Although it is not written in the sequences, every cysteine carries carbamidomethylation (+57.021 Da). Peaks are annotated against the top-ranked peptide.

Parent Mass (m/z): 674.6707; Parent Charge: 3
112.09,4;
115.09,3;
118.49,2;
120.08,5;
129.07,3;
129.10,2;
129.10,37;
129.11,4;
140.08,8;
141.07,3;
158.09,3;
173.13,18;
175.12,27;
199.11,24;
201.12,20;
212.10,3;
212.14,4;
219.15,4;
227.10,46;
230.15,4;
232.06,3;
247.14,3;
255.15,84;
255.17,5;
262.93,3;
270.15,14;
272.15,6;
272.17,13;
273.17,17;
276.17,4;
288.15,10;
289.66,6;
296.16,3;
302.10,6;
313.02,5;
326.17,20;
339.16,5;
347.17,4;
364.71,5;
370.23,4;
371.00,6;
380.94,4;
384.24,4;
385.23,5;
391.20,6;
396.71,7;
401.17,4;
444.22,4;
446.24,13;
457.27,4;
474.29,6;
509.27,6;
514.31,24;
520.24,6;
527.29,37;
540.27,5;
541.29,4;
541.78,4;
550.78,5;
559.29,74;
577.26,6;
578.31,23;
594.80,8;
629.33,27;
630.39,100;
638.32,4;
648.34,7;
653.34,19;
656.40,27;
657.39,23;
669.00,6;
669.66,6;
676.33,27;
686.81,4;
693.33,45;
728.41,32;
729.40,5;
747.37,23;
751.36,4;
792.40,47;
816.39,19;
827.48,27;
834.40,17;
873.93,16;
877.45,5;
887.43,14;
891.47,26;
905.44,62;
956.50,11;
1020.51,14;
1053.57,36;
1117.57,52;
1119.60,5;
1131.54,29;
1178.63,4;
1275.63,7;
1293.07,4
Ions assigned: 175.12 -> y1 | 578.31 -> y4 | 289.66 -> y4 2+ | 693.33 -> y5 | 347.17 -> y5 2+ | 792.40 -> y6 | 396.71 -> y6 2+ | 891.47 -> y7 | 446.24 -> y7 2+ | 1020.51 -> y8 | 1117.57 -> y9 | 559.29 -> y9 2+ | 594.80 -> y10 2+ | 1275.63 -> y11 | 638.32 -> y11 2+ | 816.39 -> y15 2+ | 873.93 -> y16 2+ | 276.17 -> b2 | 391.20 -> b3 | 520.24 -> b4 | 577.26 -> b5 | 676.33 -> b6 | 747.37 -> b7 | 834.40 -> b8 | 905.44 -> b9 | 1131.54 -> b11 | 158.09 -> y1-NH3 | 514.31 -> y4-CH4SO | 364.71 -> y6-CH4SO 2+ | 827.48 -> y7-CH4SO | 1053.57 -> y9-CH4SO | 527.29 -> y9-CH4SO 2+ | 550.78 -> y9-NH3 2+ | 887.43 -> b9-H2O | 444.22 -> b9-H2O 2+ | 648.34 -> a6 | 653.34 -> precursor-CH4SO 3+ | 669.00 -> precursor-NH3 3+ | 199.11 -> internal PE-CO | 227.10 -> internal PE | 302.10 -> internal DEG | 326.17 -> internal PEV | 401.17 -> internal DEGV | 540.27 -> internal PEVVD | 112.09 -> immonium R-NH3 | 120.08 -> immonium F
Sequence: KFDEGVASAPEVVDM[Oxidation]QKR [0.99]
Modified residues: oxidation on M15 | Precursor error: +0.7 ppm | Matched intensity: 60% | Protein match: Activating signal cointegrator 1 complex subunit 2 (ASCC2, Q9H1I8) | Location: 101-118 | Species: Homo sapiens

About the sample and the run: Sample: Homo sapiens. The protein sample was treated with trypsin for digestion. Fragmentation: HCD.